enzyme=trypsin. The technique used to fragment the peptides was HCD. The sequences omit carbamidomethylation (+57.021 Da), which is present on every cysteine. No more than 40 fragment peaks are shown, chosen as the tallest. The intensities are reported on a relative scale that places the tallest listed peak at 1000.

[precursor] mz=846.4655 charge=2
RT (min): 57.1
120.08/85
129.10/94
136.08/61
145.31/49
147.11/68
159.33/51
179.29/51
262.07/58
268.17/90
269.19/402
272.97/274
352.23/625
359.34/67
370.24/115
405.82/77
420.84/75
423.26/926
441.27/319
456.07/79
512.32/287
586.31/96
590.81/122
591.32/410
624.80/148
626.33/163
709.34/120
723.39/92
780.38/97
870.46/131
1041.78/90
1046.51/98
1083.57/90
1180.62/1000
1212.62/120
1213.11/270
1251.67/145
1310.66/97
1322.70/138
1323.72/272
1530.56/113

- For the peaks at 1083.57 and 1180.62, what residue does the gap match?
  The separation is 97.05, consistent with proline (P) at residue mass 97.05.

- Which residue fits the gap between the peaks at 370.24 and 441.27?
  Taking the difference yields 71.03, in agreement with alanine (A), residue mass 71.04.

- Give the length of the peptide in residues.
  It contains 15 residues.

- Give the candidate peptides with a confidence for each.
  1) (ac)-LLTAAPNVFHNPVEK	0.99

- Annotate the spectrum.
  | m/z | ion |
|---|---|
| 147.11 | y1 |
| 723.39 | y6 |
| 870.46 | y7 |
| 1083.57 | y9 |
| 1180.62 | y10 |
| 590.81 | y10++ |
| 1251.67 | y11 |
| 626.33 | y11++ |
| 1322.70 | y12 |
| 269.19 | b2 |
| 370.24 | b3 |
| 441.27 | b4 |
| 512.32 | b5 |
| 129.10 | y1-H2O |
| 352.23 | b3-H2O |
| 423.26 | b4-H2O |
| 120.08 | F immonium |

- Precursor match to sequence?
  We calculate m/z 846.4594, so the error is +7.2 ppm.